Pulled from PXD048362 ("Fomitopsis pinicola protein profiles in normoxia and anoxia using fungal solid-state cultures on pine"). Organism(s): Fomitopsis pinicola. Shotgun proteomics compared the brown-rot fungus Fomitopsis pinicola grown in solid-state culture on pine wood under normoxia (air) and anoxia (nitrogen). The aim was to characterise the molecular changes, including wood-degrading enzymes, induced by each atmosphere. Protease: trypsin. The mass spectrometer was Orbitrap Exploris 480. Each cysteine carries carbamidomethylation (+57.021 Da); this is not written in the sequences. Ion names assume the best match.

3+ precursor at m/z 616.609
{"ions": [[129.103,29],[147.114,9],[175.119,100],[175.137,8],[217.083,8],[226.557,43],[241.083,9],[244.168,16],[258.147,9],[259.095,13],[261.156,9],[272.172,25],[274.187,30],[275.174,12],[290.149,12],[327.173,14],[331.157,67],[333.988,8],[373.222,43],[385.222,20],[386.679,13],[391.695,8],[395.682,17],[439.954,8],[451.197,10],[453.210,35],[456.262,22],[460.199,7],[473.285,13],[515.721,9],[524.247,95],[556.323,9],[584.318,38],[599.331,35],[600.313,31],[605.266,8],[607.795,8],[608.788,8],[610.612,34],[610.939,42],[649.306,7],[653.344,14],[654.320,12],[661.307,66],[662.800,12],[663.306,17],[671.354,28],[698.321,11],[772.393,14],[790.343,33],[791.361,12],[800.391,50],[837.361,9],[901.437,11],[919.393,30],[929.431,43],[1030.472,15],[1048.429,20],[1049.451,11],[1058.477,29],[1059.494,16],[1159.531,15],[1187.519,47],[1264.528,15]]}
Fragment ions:
175.119: y1+
290.149: y2+
453.210: y3+
524.247: y4+
661.307: y5+
331.157: y5++
790.343: y6+
395.682: y6++
919.393: y7+
460.199: y7++
1048.429: y8+
1264.528: y10+
385.222: b3+
456.262: b4+
584.318: b5+
671.354: b6+
800.391: b7+
929.431: b8+
1058.477: b9+
1187.519: b10+
662.800: b11++
698.321: b12++
837.361: b14++
386.679: y6-H2O++
451.197: y7-H2O++
515.721: y8-H2O++
653.344: b6-H2O+
654.320: b6-NH3+
327.173: b6-H2O++
391.695: b7-H2O++
556.323: a5+
772.393: a7+
901.437: a8+
1159.531: a10+
610.612: precursor-H2O+++
610.939: precursor-NH3+++
217.083: internal SE
241.083: internal EE-H2O
259.095: internal EE
663.306: b11++ isotope
Putative peptide: RVEAQSEEEEHAYDR - confident
PTMs: none
Theoretical neutral mass: 1846.8082 Da
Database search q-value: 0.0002
Residues the ladder does not order: R1-E3